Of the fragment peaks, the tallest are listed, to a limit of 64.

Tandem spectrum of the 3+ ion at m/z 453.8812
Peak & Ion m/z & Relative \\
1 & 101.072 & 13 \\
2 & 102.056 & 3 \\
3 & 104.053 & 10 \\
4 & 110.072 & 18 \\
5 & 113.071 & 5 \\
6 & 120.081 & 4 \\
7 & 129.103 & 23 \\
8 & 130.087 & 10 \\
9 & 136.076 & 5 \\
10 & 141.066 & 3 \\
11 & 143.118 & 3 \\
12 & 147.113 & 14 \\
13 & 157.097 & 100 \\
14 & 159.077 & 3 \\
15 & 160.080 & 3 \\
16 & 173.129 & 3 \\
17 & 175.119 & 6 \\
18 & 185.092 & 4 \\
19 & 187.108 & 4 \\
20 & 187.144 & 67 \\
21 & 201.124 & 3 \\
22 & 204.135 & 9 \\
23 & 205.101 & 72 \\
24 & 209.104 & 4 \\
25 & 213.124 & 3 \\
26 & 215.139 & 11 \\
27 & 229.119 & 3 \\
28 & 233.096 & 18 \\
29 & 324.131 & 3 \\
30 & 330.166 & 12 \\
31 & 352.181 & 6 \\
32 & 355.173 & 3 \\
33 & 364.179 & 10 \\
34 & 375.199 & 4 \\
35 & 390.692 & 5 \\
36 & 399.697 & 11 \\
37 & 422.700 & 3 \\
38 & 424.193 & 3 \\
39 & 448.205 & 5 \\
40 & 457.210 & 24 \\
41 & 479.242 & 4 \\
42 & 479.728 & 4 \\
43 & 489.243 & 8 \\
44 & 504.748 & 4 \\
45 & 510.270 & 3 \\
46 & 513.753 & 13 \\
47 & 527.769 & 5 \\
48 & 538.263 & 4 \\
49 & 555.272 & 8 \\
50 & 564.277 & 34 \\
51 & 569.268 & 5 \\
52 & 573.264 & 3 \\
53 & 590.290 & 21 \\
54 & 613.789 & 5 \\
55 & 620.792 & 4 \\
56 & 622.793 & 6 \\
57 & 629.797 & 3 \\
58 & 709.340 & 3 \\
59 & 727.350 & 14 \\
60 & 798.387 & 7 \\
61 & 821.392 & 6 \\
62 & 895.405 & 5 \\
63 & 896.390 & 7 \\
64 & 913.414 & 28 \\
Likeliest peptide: TMTIDAHTNGNGK
Probability correct: 99%
Mods: none
Precursor error: -2.3 ppm
Intensity explained: 71%
Protein match: Apolipoprotein B-100 (APOB, P04114)
Residues the ladder does not order: G10-N11
Assigned peaks:
m/z 147.11: y1
m/z 204.14: y2
m/z 375.20: y4
m/z 489.24: y5
m/z 590.29: y6
m/z 727.35: y7
m/z 364.18: y7++
m/z 798.39: y8
m/z 399.70: y8++
m/z 913.41: y9
m/z 457.21: y9++
m/z 513.75: y10++
m/z 564.28: y11++
m/z 629.80: y12++
m/z 233.10: b2
m/z 129.10: y1-H2O
m/z 130.09: y1-NH3
m/z 187.11: y2-NH3
m/z 573.26: y6-NH3
m/z 709.34: y7-H2O
m/z 355.17: y7-H2O++
m/z 390.69: y8-H2O++
m/z 895.41: y9-H2O
m/z 896.39: y9-NH3
m/z 504.75: y10-H2O++
m/z 555.27: y11-H2O++
m/z 620.79: y12-H2O++
m/z 205.10: a2
m/z 448.21: parent-NH3+++
m/z 187.14: int(TI-CO)
m/z 201.12: int(ID-CO)
m/z 209.10: int(AH)
m/z 215.14: int(TI)
m/z 229.12: int(ID)
m/z 324.13: int(DAH)
m/z 330.17: int(TID)
m/z 424.19: int(AHTN)
m/z 104.05: imm. M
m/z 110.07: imm. H

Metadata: Sample species: Homo sapiens. Fragmentation was carried out by HCD.